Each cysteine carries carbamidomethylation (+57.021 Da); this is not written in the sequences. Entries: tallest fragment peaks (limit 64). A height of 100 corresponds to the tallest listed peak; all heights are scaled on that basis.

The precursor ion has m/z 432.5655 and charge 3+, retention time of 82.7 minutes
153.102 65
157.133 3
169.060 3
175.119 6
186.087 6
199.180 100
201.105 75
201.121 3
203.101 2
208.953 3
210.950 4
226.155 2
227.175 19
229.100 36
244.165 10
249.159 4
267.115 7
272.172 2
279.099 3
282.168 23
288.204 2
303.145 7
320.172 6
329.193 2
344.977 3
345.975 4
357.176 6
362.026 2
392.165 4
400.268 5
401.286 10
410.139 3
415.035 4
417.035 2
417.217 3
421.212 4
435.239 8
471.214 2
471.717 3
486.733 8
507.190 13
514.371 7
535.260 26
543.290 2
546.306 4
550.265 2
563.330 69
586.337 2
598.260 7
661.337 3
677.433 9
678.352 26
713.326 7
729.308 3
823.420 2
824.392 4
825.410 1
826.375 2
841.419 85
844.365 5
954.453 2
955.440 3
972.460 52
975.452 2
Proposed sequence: IIPMYDYRPK
Conf.: near certain, 99%
Modified residues: none
Calculated mass: 1294.6744 Da
Matched intensity: 74%
Bond coverage: 7 of 9
Protein match: Carbon monoxide dehydrogenase (aq_1192, O67252)
Order not fixed by the main ion series: P9-K10
Labelled peaks:
153.102 65 ?
157.133 3 ?
169.060 3 ?
175.119 6 ?
186.087 6 ?
199.180 100 a2
201.105 75 int. PM-CO
201.121 3 ?
203.101 2 ?
208.953 3 ?
210.950 4 ?
226.155 2 y2-H2O
227.175 19 b2
229.100 36 int. PM
244.165 10 y2
249.159 4 ?
267.115 7 ?
272.172 2 ?
279.099 3 int. YD
282.168 23 y4++
288.204 2 ?
303.145 7 ?
320.172 6 int. YR
329.193 2 ?
344.977 3 ?
345.975 4 ?
357.176 6 y8+++
362.026 2 ?
392.165 4 int. PMY
400.268 5 y3
401.286 10 ?
410.139 3 int. MYD
415.035 4 ?
417.035 2 ?
417.217 3 ?
421.212 4 y6++
435.239 8 ?
471.214 2 ?
471.717 3 ?
486.733 8 y7++
507.190 13 int. PMYD
514.371 7 ?
535.260 26 y8++
543.290 2 ?
546.306 4 y4-NH3
550.265 2 ?
563.330 69 y4
586.337 2 ?
598.260 7 int. YDYR
661.337 3 ?
677.433 9 ?
678.352 26 y5
713.326 7 ?
729.308 3 ?
823.420 2 ?
824.392 4 y6-NH3
825.410 1 ?
826.375 2 ?
841.419 85 y6
844.365 5 ?
954.453 2 y7-H2O
955.440 3 y7-NH3
972.460 52 y7
975.452 2 ?

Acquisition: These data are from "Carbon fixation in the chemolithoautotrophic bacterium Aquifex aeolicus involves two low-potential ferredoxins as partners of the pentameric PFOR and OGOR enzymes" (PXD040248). The sample was sourced from Aquifex aeolicus. Experimental condition: strain: VF5; material: cells; medium: SME mineral medium with thiosulfate under H2/CO2; time: late exponential phase; extract: total protein extract (5% SDS), S-Trap digestion. Digestion protease: trypsin. Fragmentation by HCD; spectra measured on Q Exactive.